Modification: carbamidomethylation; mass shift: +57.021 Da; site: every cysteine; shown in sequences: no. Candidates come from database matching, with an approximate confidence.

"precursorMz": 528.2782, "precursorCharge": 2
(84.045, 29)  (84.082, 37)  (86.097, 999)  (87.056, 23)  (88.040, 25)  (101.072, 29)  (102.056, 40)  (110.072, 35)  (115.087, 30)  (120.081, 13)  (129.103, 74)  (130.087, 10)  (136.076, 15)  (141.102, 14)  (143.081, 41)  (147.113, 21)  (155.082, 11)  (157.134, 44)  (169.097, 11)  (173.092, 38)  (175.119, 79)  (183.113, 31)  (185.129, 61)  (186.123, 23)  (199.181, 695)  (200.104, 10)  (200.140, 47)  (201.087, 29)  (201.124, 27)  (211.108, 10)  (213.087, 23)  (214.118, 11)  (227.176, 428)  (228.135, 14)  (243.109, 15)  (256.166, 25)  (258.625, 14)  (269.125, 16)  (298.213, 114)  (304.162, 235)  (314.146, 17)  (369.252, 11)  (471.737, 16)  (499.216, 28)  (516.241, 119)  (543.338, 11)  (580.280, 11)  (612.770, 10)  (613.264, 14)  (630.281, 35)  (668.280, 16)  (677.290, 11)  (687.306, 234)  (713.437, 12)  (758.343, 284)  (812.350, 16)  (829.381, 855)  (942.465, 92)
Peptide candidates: {"ILAAGNPDER": "99%"}
Elemental formula: C44H74N14O16 | Theoretical neutral mass: 1054.5407 Da | Precursor mass error: +1.1 ppm | Cleavages seen: 8 of 9 | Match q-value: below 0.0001
Matched peaks: imm(L/I) at 86.097; y8 at 829.381; a2 at 199.181; b2 at 227.176; y7 at 758.343; y2 at 304.162; y6 at 687.306; y4 at 516.241; b3 at 298.213; y9 at 942.465; y1 at 175.119; int(LA) at 185.129; int(LA-CO) at 157.134; int(AA) at 143.081; imm(E) at 102.056; y5 at 630.281; int(AA-CO) at 115.087; imm(E-H2O) at 84.045; y4-NH3 at 499.216; int(LAA) at 256.166; imm(D) at 88.040; imm(N) at 87.056; int(PD) at 213.087; int(AAGN) at 314.146; y9++ at 471.737; y8-NH3 at 812.350; int(GNP) at 269.125; int(AGN) at 243.109; y5-NH3 at 613.264; b4 at 369.252; int(AAG) at 200.104

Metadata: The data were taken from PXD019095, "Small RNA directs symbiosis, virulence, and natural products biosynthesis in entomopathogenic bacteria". Source species: Photorhabdus laumondii. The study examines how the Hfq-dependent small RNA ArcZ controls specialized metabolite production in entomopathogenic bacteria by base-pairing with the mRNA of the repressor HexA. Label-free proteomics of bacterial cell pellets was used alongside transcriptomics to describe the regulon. Enzyme used for proteolysis: trypsin. MS used: Q Exactive.